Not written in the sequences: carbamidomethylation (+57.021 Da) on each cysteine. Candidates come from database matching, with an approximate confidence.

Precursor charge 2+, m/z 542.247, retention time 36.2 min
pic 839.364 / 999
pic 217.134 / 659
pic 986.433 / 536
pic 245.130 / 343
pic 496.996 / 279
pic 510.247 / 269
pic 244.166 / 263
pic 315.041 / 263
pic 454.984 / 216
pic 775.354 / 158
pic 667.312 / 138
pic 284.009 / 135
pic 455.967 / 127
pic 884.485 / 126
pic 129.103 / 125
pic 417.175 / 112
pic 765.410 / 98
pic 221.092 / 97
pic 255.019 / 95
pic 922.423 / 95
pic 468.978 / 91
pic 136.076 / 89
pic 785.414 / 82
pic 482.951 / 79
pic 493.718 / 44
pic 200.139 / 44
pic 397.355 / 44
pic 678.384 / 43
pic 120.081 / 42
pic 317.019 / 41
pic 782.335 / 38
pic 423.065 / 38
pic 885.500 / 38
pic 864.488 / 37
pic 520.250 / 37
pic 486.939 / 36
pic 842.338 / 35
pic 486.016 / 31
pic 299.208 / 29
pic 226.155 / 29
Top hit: PFGDFM[+15.9949]EPK, probability 99%
Chemical formula: C50H70N10O15S; Calculated monoisotopic mass: 1082.4743 Da; Source protein: Peroxisome proliferator-activated receptor gamma (PPARG, P37231); Precursor neutral mass: 1082.479 Da; Stretches of unproven order: M6-E7, P8-K9
Matched peaks: 839.36 = y7+ | 217.13 = a2+ | 986.43 = y8+ | 245.13 = b2+ | 510.25 = prec-CH4SO++ | 244.17 = y2+ | 667.31 = y5+ | 129.10 = y1-H2O+ | 417.18 = b4+ | 493.72 = y8++ | 120.08 = immonium F | 782.34 = y6+ | 520.25 = y4+ | 226.16 = y2-H2O+

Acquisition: Sample from Homo sapiens. Proteolysis: trypsin. Method used for fragmentation: HCD.